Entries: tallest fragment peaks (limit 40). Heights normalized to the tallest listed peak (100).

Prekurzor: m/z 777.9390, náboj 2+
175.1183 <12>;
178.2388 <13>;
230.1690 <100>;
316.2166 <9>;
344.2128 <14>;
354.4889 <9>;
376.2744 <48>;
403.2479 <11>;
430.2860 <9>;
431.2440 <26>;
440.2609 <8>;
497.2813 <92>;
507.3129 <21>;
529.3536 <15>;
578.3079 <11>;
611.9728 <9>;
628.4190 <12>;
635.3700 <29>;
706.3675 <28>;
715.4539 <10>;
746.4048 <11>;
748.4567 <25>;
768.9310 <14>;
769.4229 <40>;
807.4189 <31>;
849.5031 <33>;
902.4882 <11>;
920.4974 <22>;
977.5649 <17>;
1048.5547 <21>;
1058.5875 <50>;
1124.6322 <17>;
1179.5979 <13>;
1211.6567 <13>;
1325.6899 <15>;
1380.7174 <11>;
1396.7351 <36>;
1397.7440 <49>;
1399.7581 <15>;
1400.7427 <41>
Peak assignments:
| m/z | ion |
|---|---|
| 376.27 | y1 |
| 507.31 | y2 |
| 635.37 | y3 |
| 748.46 | y4 |
| 849.50 | y5 |
| 977.56 | y6 |
| 1124.63 | y7 |
| 1211.66 | y8 |
| 344.21 | b1 |
| 431.24 | b2 |
| 578.31 | b3 |
| 706.37 | b4 |
| 807.42 | b5 |
| 920.50 | b6 |
| 1048.55 | b7 |
| 1179.60 | b8 |
| 902.49 | b6-H2O |
| 316.22 | a1 |
| 403.25 | a2 |
| 768.93 | p-H2O++ |
| 769.42 | p-NH3++ |
| 230.17 | tag ion |
Assignment: (+229.16)-NSFQTLQMK(+229.16), 0.99
Monoisotopic mass: 1553.8641 Da | Intensity explained: 57% | Species: Felis catus | Measured neutral mass: 1553.863 Da

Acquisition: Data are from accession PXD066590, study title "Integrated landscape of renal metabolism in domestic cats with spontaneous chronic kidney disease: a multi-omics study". Organism: Felis catus. The sample: material: kidney cortex. Cleavage enzyme: trypsin. Analysis was carried out on Orbitrap Fusion Lumos.